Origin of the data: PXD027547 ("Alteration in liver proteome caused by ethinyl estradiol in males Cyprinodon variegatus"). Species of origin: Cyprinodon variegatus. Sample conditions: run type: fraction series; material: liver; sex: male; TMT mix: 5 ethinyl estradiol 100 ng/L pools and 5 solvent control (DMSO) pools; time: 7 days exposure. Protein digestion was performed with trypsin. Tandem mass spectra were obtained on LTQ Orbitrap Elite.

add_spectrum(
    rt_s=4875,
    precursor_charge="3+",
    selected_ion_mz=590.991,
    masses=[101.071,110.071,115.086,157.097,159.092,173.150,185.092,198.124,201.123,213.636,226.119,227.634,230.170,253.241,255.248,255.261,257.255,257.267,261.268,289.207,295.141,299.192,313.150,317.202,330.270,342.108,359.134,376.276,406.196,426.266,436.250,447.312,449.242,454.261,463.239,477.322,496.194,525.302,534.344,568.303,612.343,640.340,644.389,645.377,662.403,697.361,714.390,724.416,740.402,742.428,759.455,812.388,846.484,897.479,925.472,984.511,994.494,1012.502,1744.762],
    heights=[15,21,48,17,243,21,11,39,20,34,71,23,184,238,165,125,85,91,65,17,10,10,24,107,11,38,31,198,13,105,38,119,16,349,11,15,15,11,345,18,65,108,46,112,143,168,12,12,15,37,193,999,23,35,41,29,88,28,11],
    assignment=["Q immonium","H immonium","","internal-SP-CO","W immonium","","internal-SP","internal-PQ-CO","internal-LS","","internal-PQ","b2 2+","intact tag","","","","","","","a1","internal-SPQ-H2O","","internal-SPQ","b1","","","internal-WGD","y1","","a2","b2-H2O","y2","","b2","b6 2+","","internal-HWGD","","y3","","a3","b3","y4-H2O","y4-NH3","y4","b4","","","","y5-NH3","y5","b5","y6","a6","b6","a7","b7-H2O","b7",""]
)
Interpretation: (tmt)-SHWGDLSPQSAK(tmt), near certain, 99%
Mods: a TMT 6/10/11-plex tag on the N-terminus and a TMT 6/10/11-plex tag on K12
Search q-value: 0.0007
Protein: Hemoglobin subunit alpha-B-like (A0A3Q2FW46)
Residues: 45-56
Stretches of unproven order: none